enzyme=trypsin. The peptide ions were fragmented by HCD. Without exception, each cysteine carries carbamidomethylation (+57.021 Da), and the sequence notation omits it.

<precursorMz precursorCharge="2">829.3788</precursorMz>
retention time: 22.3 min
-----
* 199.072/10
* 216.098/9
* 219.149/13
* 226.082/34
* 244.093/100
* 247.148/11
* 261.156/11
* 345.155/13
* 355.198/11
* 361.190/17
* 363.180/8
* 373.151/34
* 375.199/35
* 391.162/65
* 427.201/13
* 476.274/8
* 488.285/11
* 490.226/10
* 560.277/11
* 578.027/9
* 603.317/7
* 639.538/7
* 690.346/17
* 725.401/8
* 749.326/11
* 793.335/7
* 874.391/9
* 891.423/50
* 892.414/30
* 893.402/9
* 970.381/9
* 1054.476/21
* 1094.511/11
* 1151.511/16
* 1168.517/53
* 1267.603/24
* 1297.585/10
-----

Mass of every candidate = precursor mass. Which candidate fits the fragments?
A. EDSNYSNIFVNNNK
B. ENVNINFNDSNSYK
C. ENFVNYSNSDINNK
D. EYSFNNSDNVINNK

Result: C, ENFVNYSNSDINNK. Matched b and y ions stand at 2 for A, 1 for B, 12 for C and 3 for D.

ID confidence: secure
Ion assignments: 261.156 y2, 375.199 y3, 488.285 y4, 603.317 y5, 690.346 y6, 891.423 y8, 1054.476 y9, 1168.517 y10, 1267.603 y11, 244.093 b2, 391.162 b3, 490.226 b4, 874.391 y8-NH3, 1151.511 y10-NH3, 226.082 b2-H2O, 373.151 b3-H2O, 749.326 b6-H2O, 216.098 a2, 361.190 int. NFV